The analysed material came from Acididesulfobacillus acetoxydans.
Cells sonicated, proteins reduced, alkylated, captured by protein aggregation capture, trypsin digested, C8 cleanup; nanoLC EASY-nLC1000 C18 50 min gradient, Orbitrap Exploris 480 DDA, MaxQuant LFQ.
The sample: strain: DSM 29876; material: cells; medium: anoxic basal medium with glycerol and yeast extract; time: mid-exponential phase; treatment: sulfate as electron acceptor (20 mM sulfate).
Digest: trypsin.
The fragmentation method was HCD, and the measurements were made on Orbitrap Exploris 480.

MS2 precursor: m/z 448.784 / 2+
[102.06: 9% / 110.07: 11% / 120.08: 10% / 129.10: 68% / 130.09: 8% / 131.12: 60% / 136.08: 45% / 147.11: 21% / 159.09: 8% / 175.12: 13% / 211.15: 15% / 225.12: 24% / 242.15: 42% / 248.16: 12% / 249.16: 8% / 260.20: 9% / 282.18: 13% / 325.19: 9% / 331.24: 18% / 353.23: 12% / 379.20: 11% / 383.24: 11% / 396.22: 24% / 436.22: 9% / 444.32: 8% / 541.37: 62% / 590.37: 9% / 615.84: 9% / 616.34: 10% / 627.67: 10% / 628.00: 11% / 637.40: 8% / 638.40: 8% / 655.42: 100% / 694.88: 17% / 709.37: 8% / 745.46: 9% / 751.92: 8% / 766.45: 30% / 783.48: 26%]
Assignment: LQNPLALK
Confidence in the match: very strong
Close rivals: none
Mods: none | Molecular formula: C41H73N11O11 | Calculated monoisotopic mass: 895.5491 Da | Intensity explained: 61% | Cleavages seen: 7 of 7 | Source protein: Chaperone protein ClpB (clpB, A0A8S0WGE1) | Protein positions: 829-836
Annotation: 655.42 (y6), 129.10 (y1-H2O), 541.37 (y5), 242.15 (b2), 766.45 (y7-NH3), 783.48 (y7), 225.12 (b2-NH3), 396.22 (internal-NPLA), 147.11 (y1), 331.24 (y3), 211.15 (internal-PL), 282.18 (internal-PLA), 436.22 (b4-NH3), 325.19 (internal-NPL), 260.20 (y2), 130.09 (y1-NH3), 444.32 (y4)